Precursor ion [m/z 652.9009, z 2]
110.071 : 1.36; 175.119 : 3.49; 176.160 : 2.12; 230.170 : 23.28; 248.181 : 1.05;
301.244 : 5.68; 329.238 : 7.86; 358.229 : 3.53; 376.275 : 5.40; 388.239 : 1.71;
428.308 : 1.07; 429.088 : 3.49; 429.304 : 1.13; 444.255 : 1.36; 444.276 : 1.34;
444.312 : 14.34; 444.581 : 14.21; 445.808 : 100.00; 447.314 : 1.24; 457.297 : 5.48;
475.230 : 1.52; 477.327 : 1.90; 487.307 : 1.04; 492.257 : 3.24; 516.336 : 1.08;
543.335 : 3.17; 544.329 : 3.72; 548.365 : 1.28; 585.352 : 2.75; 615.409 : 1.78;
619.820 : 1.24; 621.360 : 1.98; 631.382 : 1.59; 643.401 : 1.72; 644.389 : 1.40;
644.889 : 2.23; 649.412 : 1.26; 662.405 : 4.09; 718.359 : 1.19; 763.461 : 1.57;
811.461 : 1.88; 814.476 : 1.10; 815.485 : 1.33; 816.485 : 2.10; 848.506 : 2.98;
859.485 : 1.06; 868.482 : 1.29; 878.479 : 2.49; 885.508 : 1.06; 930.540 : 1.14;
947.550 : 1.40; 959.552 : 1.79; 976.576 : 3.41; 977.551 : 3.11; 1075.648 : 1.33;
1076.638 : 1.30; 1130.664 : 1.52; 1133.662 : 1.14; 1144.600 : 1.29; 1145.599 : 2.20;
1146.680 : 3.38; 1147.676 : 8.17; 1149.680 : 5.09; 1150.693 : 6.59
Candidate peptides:
1. (tmt)-VQSVGQTK(tmt)	almost certain
Intensity explained: 25%
Cleavages seen: 6 of 7
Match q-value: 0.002
Precursor neutral mass: 1303.787 Da
Identified fragments: 376.275 [y1], 477.327 [y2], 662.405 [y4], 848.506 [y6], 976.576 [y7], 329.238 [b1], 457.297 [b2], 544.329 [b3], 643.401 [b4], 959.552 [y7-NH3], 811.461 [b6-NH3], 301.244 [a1], 429.304 [a2], 516.336 [a3], 644.389 [parent-NH3++], 230.170 [intact tag]

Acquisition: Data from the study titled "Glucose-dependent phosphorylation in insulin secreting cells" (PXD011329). The sample was taken from Rattus norvegicus. Conditions of this sample: strain: INS-1E; material: cell lysate; medium: Krebs-Ringer bicarbonate HEPES buffer; multiplexed conditions: high glucose 16.7 mM and low glucose 2.5 mM at 5, 30 and 60 min. Protein digestion was performed with trypsin. Tandem mass spectra were obtained on LTQ Orbitrap Elite.